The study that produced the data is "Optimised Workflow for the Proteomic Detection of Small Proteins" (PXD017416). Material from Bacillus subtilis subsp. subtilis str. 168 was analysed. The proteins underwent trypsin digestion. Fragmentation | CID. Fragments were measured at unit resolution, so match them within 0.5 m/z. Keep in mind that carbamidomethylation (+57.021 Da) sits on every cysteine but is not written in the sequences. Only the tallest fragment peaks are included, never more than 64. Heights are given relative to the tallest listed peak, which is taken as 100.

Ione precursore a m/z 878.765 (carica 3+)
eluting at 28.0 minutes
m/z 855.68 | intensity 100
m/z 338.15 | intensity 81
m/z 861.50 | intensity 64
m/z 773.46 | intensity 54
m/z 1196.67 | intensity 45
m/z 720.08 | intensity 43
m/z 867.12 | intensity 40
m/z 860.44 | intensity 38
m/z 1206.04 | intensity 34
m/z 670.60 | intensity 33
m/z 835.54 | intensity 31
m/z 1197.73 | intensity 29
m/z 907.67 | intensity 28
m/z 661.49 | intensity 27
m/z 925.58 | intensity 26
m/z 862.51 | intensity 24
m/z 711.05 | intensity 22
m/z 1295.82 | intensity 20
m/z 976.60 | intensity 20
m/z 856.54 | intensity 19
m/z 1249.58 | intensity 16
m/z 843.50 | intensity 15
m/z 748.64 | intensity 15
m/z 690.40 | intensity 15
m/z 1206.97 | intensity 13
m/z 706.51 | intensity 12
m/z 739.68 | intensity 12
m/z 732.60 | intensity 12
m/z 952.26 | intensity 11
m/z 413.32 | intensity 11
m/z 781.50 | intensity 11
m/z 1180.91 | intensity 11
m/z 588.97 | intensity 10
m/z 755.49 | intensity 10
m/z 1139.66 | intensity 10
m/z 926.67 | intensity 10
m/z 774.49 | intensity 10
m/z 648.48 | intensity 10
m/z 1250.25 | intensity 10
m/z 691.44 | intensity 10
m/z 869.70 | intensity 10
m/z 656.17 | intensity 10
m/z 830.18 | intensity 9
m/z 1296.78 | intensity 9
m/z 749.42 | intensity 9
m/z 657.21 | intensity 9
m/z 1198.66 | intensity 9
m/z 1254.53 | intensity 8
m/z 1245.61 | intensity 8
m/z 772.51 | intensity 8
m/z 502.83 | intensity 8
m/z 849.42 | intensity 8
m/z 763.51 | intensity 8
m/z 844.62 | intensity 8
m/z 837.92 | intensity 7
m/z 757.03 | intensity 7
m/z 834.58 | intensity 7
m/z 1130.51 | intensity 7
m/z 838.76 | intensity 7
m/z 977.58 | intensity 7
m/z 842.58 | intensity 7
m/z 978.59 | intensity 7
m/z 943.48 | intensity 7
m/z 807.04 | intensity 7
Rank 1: HSTSRLVGSPPGYVGYDEGGQLTEK (99%)
Mods: none
Molecular formula: C114H176N32O40
Intensity explained: 58%
Bond coverage: 13 of 24
Protein: Negative regulator of genetic competence ClpC/MecB (clpC, P37571)
Position in protein: 581-605
Taxon: Bacillus subtilis
Residues the ladder does not order: T3-S4, R5-V7, G8-S9, P11-G12, G19-K25
Fragment ions: y(7) at 732.60; y(8) +E at 861.50; y(9) +D at 976.60; y(10) +Y at 1139.66; y(11) +G at 1196.67; y(12) +V at 1295.82; y(12)++ at 648.48; y(15)++ +PGY at 807.04; y(16)++ +P at 855.68; y(23)++ at 1206.04; y(24)++ +S at 1249.58; b(4) at 413.32; b(7) +RLV at 781.50; b(9) +GS at 925.58; b(12)++ +PPG at 588.97; b(13)++ +Y at 670.60; b(14)++ +V at 720.08; b(15)++ +G at 748.64; b(16)++ +Y at 830.18; b(18)++ +DE at 952.26; y(8)-H2O at 843.50; b(7)-H2O at 763.51; b(9)-H2O at 907.67; b(13)-H2O++ at 661.49; b(14)-H2O++ at 711.05; b(15)-H2O++ at 739.68; y(8)-H2O M+1 at 844.62; y(8) M+1 at 862.51; b(9) M+1 at 926.67; y(11) M+1 at 1197.73; y(12) M+1 at 1296.78